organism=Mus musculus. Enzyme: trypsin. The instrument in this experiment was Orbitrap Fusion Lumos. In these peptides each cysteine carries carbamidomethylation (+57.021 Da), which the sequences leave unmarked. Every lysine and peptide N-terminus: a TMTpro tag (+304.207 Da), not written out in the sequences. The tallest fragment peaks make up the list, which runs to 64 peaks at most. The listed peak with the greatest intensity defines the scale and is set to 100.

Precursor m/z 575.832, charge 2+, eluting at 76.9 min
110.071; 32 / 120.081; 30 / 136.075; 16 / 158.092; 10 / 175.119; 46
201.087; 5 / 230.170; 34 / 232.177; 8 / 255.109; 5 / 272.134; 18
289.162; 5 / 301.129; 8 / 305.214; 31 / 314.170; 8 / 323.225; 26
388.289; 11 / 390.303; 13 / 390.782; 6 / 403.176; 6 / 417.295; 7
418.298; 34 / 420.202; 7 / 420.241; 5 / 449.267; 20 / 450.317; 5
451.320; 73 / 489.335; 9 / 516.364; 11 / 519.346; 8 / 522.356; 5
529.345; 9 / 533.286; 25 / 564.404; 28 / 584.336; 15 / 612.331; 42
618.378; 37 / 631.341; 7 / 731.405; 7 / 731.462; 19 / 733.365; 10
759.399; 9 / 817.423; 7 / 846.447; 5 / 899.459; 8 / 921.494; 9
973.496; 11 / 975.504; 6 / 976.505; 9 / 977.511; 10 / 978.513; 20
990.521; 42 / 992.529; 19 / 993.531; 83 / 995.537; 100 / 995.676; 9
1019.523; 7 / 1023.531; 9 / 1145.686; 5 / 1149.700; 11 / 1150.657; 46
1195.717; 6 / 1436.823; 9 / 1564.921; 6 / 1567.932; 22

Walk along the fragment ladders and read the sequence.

The precursor m/z of 575.832 at charge 2+ translates to a neutral mass of 1149.649 Da.

Take water plus a proton (19.018) as the start and read the y series from the C-terminus:
y1 175.119: +156.101 = R
y2 289.162: +114.043 = N
y3 420.202: +131.040 = M
y4 533.286: +113.084 = L/I
y6 733.365: +200.079 = a gap that could be A + E
Final y -> MH+: 417.29 = L/I with the terminal +304.21

Beginning at a proton (1.007), read the b ions from the N-terminus:
b1 418.298: +417.291 = L/I with the terminal +304.21
b2 489.335: +71.037 = A
b3 618.378: +129.043 = E
b4 731.462: +113.084 = L/I
From the last b ion up to MH+ less water: 401.18 = residues left unassigned

Spectrum assigned to LAEIMNR (calc. 1149.650 Da). Caveat: nothing in these steps tells L from I.

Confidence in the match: 0.99
Assigned peaks: 158.09 = y1-17, 175.12 = y1, 272.13 = y2-17, 289.16 = y2, 305.21 = tag ion, 314.17 = internal AEI, 390.30 = a1, 403.18 = y3-17, 418.30 = b1, 420.20 = y3, 489.34 = b2, 533.29 = y4, 618.38 = b3, 731.46 = b4, 733.37 = y6, 1150.66 = p